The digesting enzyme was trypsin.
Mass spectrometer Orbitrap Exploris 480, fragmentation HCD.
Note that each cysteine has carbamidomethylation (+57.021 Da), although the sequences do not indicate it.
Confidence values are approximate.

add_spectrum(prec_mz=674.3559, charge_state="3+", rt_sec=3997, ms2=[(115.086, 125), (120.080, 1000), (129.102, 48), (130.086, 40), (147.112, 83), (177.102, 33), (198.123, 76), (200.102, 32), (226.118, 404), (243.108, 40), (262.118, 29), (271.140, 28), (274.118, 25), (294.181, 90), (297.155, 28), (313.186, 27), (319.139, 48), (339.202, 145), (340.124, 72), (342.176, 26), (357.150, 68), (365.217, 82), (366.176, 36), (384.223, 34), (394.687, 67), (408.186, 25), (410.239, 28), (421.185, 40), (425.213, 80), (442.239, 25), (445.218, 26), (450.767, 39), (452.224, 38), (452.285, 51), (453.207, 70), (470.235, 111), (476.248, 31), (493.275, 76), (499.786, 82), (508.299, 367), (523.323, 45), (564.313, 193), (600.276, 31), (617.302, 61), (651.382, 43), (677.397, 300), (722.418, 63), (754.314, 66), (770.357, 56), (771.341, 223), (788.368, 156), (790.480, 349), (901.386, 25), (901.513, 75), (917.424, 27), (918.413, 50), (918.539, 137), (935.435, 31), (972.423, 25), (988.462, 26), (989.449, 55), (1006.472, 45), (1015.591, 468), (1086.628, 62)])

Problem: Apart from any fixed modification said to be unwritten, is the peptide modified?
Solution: None.

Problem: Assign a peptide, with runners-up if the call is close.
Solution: QNNIFNGFAPQILAQAFK
ID confidence: high

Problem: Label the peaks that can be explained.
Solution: 120.08 [Imm-F] | 129.10 [y1-H2O] | 130.09 [y1-NH3] | 147.11 [y1] | 198.12 [PQ-CO internal] | 200.10 [AQ internal] | 226.12 [PQ internal] | 243.11 [b2] | 262.12 [FN internal] | 271.14 [AQA internal] | 294.18 [y2] | 297.16 [APQ internal] | 313.19 [LAQ internal] | 319.14 [FNG internal] | 339.20 [y6++] | 340.12 [b3-NH3] | 342.18 [NNI internal] | 357.15 [b3] | 365.22 [y3] | 384.22 [LAQA internal] | 410.24 [APQI internal] | 442.24 [a4] | 452.22 [b4-H2O] | 452.29 [PQIL internal] | 453.21 [b4-NH3] | 470.24 [b4] | 476.25 [y4-NH3] | 493.28 [y4] | 499.79 [y9-NH3++] | 508.30 [y9++] | 523.32 [PQILA internal] | 564.31 [y5] | 600.28 [b5-NH3] | 617.30 [b5] | 651.38 [PQILAQ internal] | 677.40 [y6] | 770.36 [b7-H2O] | 771.34 [b7-NH3] | 788.37 [b7] | 790.48 [y7] | 901.51 [y8-NH3] | 917.42 [b8-H2O] | 918.41 [b8-NH3] | 918.54 [y8] | 935.44 [b8] | 988.46 [b9-H2O] | 989.45 [b9-NH3] | 1006.47 [b9] | 1015.59 [y9] | 1086.63 [y10]

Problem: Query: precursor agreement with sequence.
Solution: Against the calculated m/z of 674.3583, the error is -3.5 ppm.

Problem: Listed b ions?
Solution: b2, b3, b4, b5, b7, b8 and b9.

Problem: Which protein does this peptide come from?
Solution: Cruciferin CRU4 (CRU4, P33522, Brassica napus), residues 212 to 229; number of other genes with the same peptide: 5.